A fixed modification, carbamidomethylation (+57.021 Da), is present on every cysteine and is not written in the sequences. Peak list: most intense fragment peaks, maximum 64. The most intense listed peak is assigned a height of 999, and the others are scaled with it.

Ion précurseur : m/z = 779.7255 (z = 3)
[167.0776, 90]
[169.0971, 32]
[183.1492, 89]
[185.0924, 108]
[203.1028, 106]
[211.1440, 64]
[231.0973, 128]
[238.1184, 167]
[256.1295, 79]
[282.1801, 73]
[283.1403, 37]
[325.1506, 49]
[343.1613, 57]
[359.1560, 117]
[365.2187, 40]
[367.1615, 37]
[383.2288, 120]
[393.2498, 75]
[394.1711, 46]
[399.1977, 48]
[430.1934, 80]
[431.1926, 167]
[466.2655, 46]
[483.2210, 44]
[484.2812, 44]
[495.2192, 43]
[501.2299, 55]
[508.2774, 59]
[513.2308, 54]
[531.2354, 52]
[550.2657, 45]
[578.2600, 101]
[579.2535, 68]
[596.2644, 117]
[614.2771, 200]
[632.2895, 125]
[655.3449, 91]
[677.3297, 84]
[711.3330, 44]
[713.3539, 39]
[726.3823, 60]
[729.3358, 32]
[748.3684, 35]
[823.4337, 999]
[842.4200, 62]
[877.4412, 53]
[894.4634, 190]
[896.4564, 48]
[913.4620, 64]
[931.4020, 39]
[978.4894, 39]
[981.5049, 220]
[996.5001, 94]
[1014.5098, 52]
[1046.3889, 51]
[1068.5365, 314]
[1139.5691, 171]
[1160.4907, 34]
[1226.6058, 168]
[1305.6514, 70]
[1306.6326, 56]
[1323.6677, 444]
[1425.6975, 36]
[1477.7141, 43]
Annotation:
mz,ion
393.2498,y3 +FVK
508.2774,y4 +D
655.3449,y5 +F
726.3823,y6 +A
823.4337,y7 +P
894.4634,y8 +A
981.5049,y9 +S
1068.5365,y10 +S
1139.5691,y11 +A
1226.6058,y12 +S
1323.6677,y13 +P
748.3684,y15²⁺ +AT
231.0973,b2 +TE
359.1560,b3 +Q
430.1934,b4 +A
531.2354,b5 +T
632.2895,b6 +T
729.3358,b7 +P
842.4200,b8 +I
913.4620,b9 +A
1014.5098,b10 +T
877.4412,y8-NH3
1305.6514,y13-H2O
1306.6326,y13-NH3
513.2308,b5-H2O
614.2771,b6-H2O
711.3330,b7-H2O
996.5001,b10-H2O
1425.6975,b15-H2O
203.1028,a2
169.0971,internal AP
183.1492,internal PI-CO
185.0924,internal PS
211.1440,internal PI
238.1184,internal PSA-H2O
256.1295,internal PSA
282.1801,internal PIA
343.1613,internal PSAS
383.2288,internal TPIA
431.1926,internal PAFD
501.2299,internal PSASSA
578.2600,internal PAFDF
677.3297,internal PAFDFV
Sequence: TEQATTPIATPSASSAPAFDFVK - firm, 99%
Modifications: none; Calculated mass: 2336.1536 Da; Error: +0.5 ppm; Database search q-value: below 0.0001; Protein match: O-methyltransferase C-terminal domain-containing protein (SMACR_07609, A0A8S8ZZM5); Residues: 64-86; Measured neutral mass: 2336.155 Da

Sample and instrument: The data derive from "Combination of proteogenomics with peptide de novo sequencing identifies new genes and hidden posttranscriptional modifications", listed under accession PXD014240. Species of origin: Sordaria macrospora. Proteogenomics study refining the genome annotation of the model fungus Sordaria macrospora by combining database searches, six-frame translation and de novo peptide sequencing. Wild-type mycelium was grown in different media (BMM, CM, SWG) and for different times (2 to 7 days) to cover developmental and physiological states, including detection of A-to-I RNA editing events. Sample conditions: strain: R19027 (wild type); genotype: wild type; genome: PRJNA391581; material: mycelium; time: 7 days; medium: BMM liquid medium; method: trypsin digestion, pH 8. Proteins were cut into peptides with trypsin.